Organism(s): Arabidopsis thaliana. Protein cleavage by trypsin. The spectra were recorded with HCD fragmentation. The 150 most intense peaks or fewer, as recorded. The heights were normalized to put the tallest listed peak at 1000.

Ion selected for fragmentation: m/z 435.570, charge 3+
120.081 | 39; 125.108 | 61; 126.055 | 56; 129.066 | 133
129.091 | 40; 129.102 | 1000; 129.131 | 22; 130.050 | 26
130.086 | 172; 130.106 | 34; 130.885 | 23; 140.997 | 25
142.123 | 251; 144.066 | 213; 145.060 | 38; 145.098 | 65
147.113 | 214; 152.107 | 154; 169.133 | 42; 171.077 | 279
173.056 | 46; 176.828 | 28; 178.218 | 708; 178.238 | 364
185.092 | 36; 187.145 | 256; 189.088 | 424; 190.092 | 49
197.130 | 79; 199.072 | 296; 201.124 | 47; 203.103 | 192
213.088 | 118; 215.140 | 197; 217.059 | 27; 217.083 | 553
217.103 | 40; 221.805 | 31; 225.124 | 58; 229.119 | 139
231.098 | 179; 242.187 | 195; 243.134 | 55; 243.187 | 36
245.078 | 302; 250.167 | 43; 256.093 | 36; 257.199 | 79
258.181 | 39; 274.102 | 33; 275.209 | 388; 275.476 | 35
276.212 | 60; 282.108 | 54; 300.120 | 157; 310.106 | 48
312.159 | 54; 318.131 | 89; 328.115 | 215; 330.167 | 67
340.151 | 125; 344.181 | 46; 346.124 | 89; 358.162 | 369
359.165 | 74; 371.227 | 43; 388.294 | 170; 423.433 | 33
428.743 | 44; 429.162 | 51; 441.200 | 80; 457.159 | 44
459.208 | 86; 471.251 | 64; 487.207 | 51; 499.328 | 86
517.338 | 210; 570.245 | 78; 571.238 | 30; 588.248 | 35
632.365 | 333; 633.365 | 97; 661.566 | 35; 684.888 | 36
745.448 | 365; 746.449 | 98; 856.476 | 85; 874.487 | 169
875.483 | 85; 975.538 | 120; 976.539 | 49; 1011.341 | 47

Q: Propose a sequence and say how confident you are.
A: LTDTELDELKK
Confidence in the match: 99%
Other contenders: none close

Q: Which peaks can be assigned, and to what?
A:
129.102,y1-H2O
275.209,y2
358.162,int ELD
745.448,y6
632.365,y5
187.145,a2
328.115,int DTE-H2O
147.113,y1
517.338,y4
215.140,b2
130.086,y1-NH3
388.294,y3
874.487,y7
300.120,int TDT-H2O
340.151,int ELD-H2O
975.538,y8
746.449,y6 13C
633.365,y5 13C
346.124,int DTE
318.131,int TDT
499.328,y4-H2O
459.208,int DTEL
856.476,y7-H2O
875.483,y7 13C
197.130,b2-H2O
257.199,y2-H2O
359.165,int ELD 13C
330.167,b3
276.212,y2 13C
312.159,b3-H2O
487.207,int ELDE
976.539,y8 13C
344.181,int TEL
428.743,y7-H2O^2
250.167,y4-H2O^2
258.181,y2-NH3

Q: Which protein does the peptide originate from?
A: Protein HIRA (HIRA, Q9LXN4), residues 373 to 383 (other genes whose proteins hold it: 1).